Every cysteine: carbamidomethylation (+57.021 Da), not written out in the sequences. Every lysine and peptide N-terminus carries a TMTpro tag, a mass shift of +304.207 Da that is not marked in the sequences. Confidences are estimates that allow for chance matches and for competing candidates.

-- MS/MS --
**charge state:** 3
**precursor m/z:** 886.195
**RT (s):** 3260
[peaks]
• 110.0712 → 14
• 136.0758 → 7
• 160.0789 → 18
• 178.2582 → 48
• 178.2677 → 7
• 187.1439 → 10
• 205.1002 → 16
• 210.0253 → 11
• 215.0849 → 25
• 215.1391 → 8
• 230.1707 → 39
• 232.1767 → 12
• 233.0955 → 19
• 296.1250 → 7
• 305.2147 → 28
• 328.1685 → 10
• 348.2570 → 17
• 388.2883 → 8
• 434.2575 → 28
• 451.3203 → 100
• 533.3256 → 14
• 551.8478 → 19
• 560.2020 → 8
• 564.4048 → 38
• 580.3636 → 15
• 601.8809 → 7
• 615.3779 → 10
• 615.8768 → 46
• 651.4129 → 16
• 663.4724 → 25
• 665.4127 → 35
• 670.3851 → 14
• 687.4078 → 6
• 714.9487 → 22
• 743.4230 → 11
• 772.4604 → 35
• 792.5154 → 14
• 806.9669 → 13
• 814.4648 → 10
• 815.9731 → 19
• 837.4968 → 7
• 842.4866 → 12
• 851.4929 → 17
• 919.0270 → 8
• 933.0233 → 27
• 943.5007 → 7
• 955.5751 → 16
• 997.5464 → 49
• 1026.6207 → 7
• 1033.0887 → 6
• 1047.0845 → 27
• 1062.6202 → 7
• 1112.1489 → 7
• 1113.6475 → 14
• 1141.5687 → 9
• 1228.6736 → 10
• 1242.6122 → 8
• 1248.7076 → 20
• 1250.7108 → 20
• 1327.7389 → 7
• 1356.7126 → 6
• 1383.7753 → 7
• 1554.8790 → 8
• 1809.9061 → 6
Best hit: EVHKQVVDSAYEVIK, 0.90
Calculated monoisotopic mass: 2655.5417 Da
Explained intensity: 61%
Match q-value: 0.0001
Species: Mus musculus
Stretches of unproven order: none
Identified fragments:
immonium H	110.0712
immonium Y	136.0758
tag ion	305.2147
b1	434.2575
y1	451.3203
b2	533.3256
b4(2+)	551.8478
y2	564.4048
b5(2+)	615.8768
y3	663.4724
b6(2+)	665.4127
b3	670.3851
b7(2+)	714.9487
b8(2+)	772.4604
y4	792.5154
b9-H2O(2+)	806.9669
b9(2+)	815.9731
b10-H2O(2+)	842.4866
b10(2+)	851.4929
b11(2+)	933.0233
y5	955.5751
b12(2+)	997.5464
y6	1026.6207
b13(2+)	1047.0845
y13(2+)	1062.6202
y14(2+)	1112.1489
y7	1113.6475
y8	1228.6736
y9	1327.7389
y11	1554.8790

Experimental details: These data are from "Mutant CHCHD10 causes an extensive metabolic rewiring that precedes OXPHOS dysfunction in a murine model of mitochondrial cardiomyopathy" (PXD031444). Material from Mus musculus was analysed. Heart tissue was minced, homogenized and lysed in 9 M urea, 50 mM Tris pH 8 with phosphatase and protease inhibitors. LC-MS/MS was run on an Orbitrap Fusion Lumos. Recorded for this sample: material: heart. Protein cleavage by trypsin. MS2 spectra: HCD, acquired on Orbitrap Fusion Lumos.